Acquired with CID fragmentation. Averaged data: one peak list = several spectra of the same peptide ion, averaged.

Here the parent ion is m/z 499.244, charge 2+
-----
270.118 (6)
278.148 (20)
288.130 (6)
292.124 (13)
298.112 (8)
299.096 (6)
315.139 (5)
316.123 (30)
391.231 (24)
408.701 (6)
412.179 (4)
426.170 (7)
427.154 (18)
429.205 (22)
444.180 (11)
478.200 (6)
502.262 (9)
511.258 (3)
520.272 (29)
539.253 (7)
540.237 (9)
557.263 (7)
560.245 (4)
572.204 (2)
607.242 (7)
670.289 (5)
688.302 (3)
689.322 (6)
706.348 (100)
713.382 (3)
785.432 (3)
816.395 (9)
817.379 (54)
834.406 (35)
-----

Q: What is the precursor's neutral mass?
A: With 1.00728 as the proton mass, (m/z − 1.00728) × 2 = 996.473 Da.

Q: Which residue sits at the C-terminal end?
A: That is lysine (K).

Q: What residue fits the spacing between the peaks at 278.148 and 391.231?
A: The gap comes to 113.083. The residue that fits is leucine or isoleucine (L/I), residue mass 113.084.

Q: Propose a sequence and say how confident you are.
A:
1. YQWEIMK - near certain, 99%

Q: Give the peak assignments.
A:
706.348	y5
817.379	y6-NH3
834.406	y6
316.123	internal-WE
520.272	y4
391.231	y3
429.205	internal-WEI
278.148	y2
292.124	b2
444.180	internal-QWE
816.395	y6-H2O
502.262	y4-H2O
298.112	internal-WE-H2O
557.263	internal-QWEI
426.170	internal-QWE-H2O
607.242	b4
288.130	internal-WE-CO
408.701	y6-H2O^2+
689.322	y5-NH3
478.200	b3
315.139	internal-QW
560.245	internal-WEIM

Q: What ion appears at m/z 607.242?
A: m/z 607.242 is assigned as b4, that is, the first 4 residues (YQWE), charge 1+.

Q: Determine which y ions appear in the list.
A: y2, y3, y4, y5 and y6.

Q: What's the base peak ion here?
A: The ion observed at m/z 706.348 is y5. It represents the last 5 residues (WEIMK), charge 1+.

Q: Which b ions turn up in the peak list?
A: b2, b3 and b4.